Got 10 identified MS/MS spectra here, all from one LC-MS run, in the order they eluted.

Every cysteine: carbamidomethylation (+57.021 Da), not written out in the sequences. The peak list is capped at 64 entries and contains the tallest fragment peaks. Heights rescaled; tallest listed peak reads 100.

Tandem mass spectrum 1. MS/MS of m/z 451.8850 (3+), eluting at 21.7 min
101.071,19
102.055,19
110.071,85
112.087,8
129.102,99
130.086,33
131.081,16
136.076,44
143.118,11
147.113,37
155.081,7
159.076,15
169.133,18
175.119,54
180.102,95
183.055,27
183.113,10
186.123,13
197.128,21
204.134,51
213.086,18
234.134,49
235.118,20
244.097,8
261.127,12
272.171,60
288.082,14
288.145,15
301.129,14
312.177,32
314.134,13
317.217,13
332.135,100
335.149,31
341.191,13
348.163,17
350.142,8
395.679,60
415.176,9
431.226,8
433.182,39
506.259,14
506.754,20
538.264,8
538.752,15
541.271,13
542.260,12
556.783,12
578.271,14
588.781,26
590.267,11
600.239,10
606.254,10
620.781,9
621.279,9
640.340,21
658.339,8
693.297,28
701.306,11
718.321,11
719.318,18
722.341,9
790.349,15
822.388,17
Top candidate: LM[Oxidation]QDKEEM[Oxidation]IGK
Assignment confidence: 0.90
Precursor error: +1.2 ppm
Intensity explained: 26%
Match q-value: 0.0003
From protein: PRKC apoptosis WT1 regulator protein (PAWR, Q96IZ0)
Neutral mass: 1352.633 Da
Labelled peaks:
y1-H2O 129.102
y2 204.134
y1 147.113
y1-NH3 130.086
y10-CH4SO 2+ 588.781
b2-CH4SO 197.128
immonium E 102.055
immonium Q 101.071
y9-NH3 2+ 538.752
y5-H2O 2+ 288.145
y3 317.217
y2-H2O 186.123
b2 261.127
y6 722.341
y10 2+ M+1 621.279
y10 2+ 620.781
y6-CH4SO 658.339

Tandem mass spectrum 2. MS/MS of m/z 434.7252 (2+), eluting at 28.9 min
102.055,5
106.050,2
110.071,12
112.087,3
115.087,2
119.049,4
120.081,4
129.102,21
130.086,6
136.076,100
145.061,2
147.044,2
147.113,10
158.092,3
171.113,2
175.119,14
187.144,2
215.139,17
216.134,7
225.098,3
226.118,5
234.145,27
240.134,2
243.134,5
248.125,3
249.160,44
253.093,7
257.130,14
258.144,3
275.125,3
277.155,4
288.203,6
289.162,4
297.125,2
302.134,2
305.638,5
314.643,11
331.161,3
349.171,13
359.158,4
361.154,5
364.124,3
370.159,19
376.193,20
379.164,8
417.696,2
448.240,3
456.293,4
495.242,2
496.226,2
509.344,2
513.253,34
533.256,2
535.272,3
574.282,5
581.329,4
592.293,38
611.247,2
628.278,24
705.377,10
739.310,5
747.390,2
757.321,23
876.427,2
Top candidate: YLGSVDSK
Assignment confidence: 0.99
Precursor error: +2.4 ppm
Intensity explained: 51%
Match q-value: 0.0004
From protein: Phosphofurin acidic cluster sorting protein 1 (PACS1, Q6VY07)
Neutral mass: 867.436 Da
Labelled peaks:
immonium Y 136.076
a2 249.160
y6 592.293
y2 234.145
y1-H2O 129.102
y3 349.171
y1 147.113
y7 705.377
y2-H2O 216.134
y1-NH3 130.086
y6-H2O 574.282
internal-GSVD 359.158
b2 277.155
internal-LGS 258.144
y4 448.240
y5 535.272
y3-H2O 331.161
internal-LGS-H2O 240.134
internal-SVD 302.134
internal-LG 171.113
internal-GS 145.061

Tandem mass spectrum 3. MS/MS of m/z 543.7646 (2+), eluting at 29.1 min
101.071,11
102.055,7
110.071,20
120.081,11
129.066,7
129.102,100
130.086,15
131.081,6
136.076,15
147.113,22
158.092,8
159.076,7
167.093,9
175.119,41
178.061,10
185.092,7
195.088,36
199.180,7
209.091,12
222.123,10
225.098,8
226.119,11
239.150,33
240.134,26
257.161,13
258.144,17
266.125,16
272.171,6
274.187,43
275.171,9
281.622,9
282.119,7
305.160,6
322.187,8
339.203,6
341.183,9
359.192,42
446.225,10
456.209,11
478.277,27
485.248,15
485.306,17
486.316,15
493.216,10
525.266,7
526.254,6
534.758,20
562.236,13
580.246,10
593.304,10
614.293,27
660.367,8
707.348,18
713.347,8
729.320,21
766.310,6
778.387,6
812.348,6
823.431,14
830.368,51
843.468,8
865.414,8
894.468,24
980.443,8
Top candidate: QKTDEYFR
Assignment confidence: 0.99
Precursor error: +0.4 ppm
Intensity explained: 33%
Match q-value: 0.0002
From protein: TBC1 domain family member 15 (TBC1D15, Q8TC07)
Neutral mass: 1085.515 Da
Labelled peaks:
y6 830.368
y1 175.119
b2-H2O 239.150
y4 614.293
b2-NH3 240.134
y5 729.320
precursor-H2O 2+ 534.758
immonium Y 136.076
y3 485.248
b2 257.161
immonium F 120.081
b4-NH3 456.209
a1 101.071
b3-NH3 341.183
y1-NH3 158.092
y2 322.187
immonium E 102.055
y2-NH3 305.160
Probable second peptide in the scan: HSGPNSADSANDGFVR/3 at m/z 544.25, with b2 225.098, y2 274.187, b3 282.119, y4 478.277, b5 493.216, b6 580.246, y5 593.304, y6 707.348, b8 766.310, y7 778.387, y8 865.414, y9 980.443

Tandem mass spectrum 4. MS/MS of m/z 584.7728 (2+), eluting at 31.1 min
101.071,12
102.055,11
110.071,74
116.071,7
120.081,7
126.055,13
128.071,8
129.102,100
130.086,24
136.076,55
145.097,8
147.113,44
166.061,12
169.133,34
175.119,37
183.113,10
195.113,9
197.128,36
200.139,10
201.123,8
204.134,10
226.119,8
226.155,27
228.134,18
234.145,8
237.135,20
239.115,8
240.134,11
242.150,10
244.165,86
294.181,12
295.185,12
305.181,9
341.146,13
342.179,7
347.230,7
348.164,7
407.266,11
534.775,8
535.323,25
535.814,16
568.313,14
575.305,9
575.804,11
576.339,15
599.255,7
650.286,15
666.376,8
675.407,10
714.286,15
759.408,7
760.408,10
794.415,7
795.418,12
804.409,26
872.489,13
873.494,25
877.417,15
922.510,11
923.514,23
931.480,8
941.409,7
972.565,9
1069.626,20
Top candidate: INNIDNM[Oxidation]YR
Assignment confidence: 0.90
Precursor error: -2.7 ppm
Intensity explained: 16%
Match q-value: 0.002
From protein: tRNA (guanine(37)-N(1))-methyltransferase (TRMT5, Q32P41)
Neutral mass: 1167.531 Da
Labelled peaks:
immonium Y 136.076
y1 175.119
b2 228.134
y5-CH4SO 650.286
y5 714.286
y7-CH4SO 877.417
a2 200.139
y7 941.409
y4 599.255
b3 342.179

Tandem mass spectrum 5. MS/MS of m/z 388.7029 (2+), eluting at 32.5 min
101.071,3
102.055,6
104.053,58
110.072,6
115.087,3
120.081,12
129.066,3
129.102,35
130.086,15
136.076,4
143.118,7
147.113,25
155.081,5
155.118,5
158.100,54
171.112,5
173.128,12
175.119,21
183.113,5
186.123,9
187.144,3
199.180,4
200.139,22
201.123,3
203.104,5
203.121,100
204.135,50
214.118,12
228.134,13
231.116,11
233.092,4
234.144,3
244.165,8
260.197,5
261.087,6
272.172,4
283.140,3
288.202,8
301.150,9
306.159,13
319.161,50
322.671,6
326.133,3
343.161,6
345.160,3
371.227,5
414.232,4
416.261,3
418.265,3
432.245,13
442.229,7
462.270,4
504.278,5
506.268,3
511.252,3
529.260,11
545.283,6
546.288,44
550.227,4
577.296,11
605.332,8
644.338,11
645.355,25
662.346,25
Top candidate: MVNIDGK
Assignment confidence: 0.99
Precursor error: +1.8 ppm
Intensity explained: 62%
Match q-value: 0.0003
From protein: Ras-related protein Rab-2B (RAB2B, Q8WUD1)
Neutral mass: 775.391 Da
Labelled peaks:
a2 203.121
immonium M 104.053
y3 319.161
y2 204.135
y5 546.288
y1-H2O 129.102
y6 645.355
y1 147.113
internal-NI-CO 200.139
y1-NH3 130.086
y4 432.245
internal-NI 228.134
internal-VN 214.118
b2 231.116
y5-NH3 529.260
y2-H2O 186.123
y3-H2O 301.150
internal-VNID 442.229
internal-NID 343.161
y4-H2O 414.232
b3 345.160

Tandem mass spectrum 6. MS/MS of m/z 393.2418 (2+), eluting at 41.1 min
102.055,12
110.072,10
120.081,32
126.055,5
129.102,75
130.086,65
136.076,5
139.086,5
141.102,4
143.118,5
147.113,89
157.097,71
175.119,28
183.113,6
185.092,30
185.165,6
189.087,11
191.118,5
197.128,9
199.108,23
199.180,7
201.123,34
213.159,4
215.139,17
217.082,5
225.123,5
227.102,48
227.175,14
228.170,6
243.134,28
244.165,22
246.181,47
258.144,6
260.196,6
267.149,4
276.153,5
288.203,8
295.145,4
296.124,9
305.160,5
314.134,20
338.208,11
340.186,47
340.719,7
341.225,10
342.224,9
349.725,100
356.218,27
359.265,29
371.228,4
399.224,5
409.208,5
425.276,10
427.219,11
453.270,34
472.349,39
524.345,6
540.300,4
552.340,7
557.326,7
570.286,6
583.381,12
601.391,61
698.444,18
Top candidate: SPEILVK
Assignment confidence: 0.99
Precursor error: -0.5 ppm
Intensity explained: 78%
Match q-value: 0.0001
From protein: Serine/threonine-protein phosphatase 1 regulatory subunit 10 (PPP1R10, Q96QC0)
Neutral mass: 784.469 Da
Labelled peaks:
y6 2+ 349.725
y1 147.113
y1-H2O 129.102
a2 157.097
y1-NH3 130.086
y5 601.391
internal-PE 227.102
internal-PEI 340.186
y2 246.181
y4 472.349
internal-PEIL 453.270
b2 185.092
y3 359.265
internal-EI 243.134
internal-EIL 356.218
internal-PE-CO 199.108
b3 314.134
y6 698.444
internal-EI-CO 215.139
internal-IL 227.175
immonium E 102.055
y5-H2O 583.381
b4 427.219
internal-EIL-H2O 338.208
b3-H2O 296.124
y6-H2O 2+ 340.719
internal-PEILV 552.340
internal-IL-CO 199.180
y2-H2O 228.170
internal-LV-CO 185.165
a4 399.224
b4-H2O 409.208
internal-EI-H2O 225.123
internal-LV 213.159
b5 540.300

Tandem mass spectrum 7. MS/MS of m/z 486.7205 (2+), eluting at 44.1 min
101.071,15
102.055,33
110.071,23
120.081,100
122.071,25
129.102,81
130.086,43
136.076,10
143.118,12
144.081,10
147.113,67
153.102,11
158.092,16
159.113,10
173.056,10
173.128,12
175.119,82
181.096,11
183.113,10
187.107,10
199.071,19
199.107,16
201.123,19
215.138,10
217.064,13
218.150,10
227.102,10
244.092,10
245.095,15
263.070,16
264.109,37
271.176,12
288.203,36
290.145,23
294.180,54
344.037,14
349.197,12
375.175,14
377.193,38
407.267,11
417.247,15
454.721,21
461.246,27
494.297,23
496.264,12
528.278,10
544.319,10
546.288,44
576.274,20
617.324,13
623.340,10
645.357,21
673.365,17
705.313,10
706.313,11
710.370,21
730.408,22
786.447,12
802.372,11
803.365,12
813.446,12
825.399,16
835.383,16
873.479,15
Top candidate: M[Oxidation]DSESLFK
Assignment confidence: 0.99
Precursor error: -0.6 ppm
Intensity explained: 37%
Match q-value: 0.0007
From protein: Mannose-1-phosphate guanylyltransferase regulatory subunit alpha (GMPPA, Q96IJ6)
Neutral mass: 971.426 Da
Labelled peaks:
immonium F 120.081
y1-H2O 129.102
y1 147.113
y2 294.180
y1-NH3 130.086
immonium E 102.055
y4 494.297
precursor-CH4SO 2+ 454.721
y6 710.370
b2-CH4SO 199.071
b2 263.070
y7 825.399
y3 407.267
y5 623.340

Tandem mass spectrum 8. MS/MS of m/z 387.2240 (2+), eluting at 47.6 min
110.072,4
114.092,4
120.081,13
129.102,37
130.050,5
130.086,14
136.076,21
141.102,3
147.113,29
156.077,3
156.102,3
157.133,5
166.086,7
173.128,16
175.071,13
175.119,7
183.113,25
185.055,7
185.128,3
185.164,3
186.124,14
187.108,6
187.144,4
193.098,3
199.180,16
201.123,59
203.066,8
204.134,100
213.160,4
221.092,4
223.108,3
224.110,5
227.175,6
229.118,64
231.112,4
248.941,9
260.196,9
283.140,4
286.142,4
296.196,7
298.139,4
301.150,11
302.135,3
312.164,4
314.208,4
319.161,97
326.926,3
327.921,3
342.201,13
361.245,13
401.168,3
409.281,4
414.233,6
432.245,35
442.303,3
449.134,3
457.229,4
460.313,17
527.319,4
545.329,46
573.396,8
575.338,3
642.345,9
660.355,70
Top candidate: IDLIDGK
Assignment confidence: 0.99
Precursor error: +0.5 ppm
Intensity explained: 70%
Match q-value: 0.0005
From protein: N-lysine methyltransferase KMT5A (KMT5A, Q9NQR1)
Neutral mass: 772.433 Da
Labelled peaks:
y2 204.134
y3 319.161
y6 660.355
b2 229.118
a2 201.123
y5 545.329
y1-H2O 129.102
y4 432.245
y1 147.113
internal-LI-CO 199.180
y1-NH3 130.086
y2-H2O 186.124
b3 342.201
y3-H2O 301.150
y6-H2O 642.345
y4-H2O 414.233
internal-LI 227.175
y2-NH3 187.108
internal-DLID 457.229
a3 314.208
y5-H2O 527.319
internal-IDG 286.142
y3-NH3 302.135

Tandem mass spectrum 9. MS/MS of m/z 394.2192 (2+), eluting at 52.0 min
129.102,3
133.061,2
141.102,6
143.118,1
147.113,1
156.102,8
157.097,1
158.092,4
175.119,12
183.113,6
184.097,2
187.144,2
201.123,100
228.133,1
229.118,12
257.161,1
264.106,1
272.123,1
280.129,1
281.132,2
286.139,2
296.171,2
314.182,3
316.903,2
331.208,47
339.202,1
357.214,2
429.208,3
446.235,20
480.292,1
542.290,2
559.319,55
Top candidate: DILDGVR
Assignment confidence: 0.95
Precursor error: +0.4 ppm
Intensity explained: 86%
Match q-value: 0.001
From protein: BRCA1-A complex subunit RAP80 (UIMC1, Q96RL1)
Neutral mass: 786.424 Da
Labelled peaks:
a2 201.123
y5 559.319
y3 331.208
y4 446.235
y1 175.119
b2 229.118
y1-NH3 158.092
y4-NH3 429.208
internal-GV-CO 129.102
y3-NH3 314.182
internal-LDG 286.139
y5-NH3 542.290
internal-GV 157.097
internal-DGV 272.123
y2-NH3 257.161

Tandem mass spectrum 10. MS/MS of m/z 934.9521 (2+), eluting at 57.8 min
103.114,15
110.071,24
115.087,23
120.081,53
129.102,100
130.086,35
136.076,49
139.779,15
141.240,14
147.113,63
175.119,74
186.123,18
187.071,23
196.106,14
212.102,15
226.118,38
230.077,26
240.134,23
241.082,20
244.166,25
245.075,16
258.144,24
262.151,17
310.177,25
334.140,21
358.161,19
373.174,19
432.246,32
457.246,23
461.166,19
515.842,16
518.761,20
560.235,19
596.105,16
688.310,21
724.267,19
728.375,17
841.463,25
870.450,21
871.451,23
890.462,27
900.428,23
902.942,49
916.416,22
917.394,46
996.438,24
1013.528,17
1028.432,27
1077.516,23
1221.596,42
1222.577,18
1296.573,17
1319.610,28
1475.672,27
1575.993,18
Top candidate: KEDLELIM[Oxidation]TEM[Oxidation]EISR
Assignment confidence: 0.90
Precursor error: -0.6 ppm
Intensity explained: 17%
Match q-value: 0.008
From protein: Huntingtin-interacting protein K (HYPK, Q9NX55)
Neutral mass: 1867.890 Da
Labelled peaks:
y1 175.119
y8 1028.432
b7 841.463
b2 258.144
y9-CH4SO 1077.516
b2-H2O 240.134
b3 373.174
y2 262.151
b6 728.375

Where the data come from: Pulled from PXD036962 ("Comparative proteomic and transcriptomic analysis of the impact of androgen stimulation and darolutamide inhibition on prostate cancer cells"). The sample is from Homo sapiens. Sample conditions: strain: VCaP; material: prostate cancer cell line. Cleaved with trypsin. Setup: Q Exactive Plus, HCD.